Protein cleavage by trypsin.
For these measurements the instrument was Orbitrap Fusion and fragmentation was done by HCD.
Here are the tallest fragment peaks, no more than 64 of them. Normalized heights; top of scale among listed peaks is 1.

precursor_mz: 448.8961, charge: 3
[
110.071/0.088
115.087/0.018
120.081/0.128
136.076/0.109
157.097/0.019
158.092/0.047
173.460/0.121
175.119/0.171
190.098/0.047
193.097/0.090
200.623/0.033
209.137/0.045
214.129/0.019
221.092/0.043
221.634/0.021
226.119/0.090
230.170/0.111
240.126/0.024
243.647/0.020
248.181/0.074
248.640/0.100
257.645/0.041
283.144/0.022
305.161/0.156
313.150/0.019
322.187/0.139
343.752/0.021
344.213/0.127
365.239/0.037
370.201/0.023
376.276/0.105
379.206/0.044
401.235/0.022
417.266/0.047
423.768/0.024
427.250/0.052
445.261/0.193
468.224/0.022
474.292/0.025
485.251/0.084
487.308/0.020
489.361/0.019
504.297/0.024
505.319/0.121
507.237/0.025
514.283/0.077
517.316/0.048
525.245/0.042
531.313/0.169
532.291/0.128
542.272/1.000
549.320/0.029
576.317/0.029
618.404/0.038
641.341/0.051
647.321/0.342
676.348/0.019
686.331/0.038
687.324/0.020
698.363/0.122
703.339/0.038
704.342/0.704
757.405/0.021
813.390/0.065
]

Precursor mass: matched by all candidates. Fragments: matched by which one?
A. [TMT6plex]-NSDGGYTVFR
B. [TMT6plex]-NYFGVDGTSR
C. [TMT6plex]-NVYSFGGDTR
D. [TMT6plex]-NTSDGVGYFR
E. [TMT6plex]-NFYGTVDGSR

Candidate D, [TMT6plex]-NTSDGVGYFR.

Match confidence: firm
Peak assignments:
mz,ion
120.081,immonium F
136.076,immonium Y
157.097,int GV
158.092,y1-NH3
175.119,y1
193.097,int GY-CO
221.092,int GY
230.170,tag ion
305.161,y2-NH3
322.187,y2
344.213,b1
417.266,a2
427.250,b2-H2O
445.261,b2
468.224,y3-NH3
485.251,y3
504.297,a3
514.283,b3-H2O
525.245,y4-NH3
532.291,b3
542.272,y4
641.341,y5
647.321,b4
676.348,a5
686.331,b5-H2O
698.363,y6
704.342,b5
813.390,y7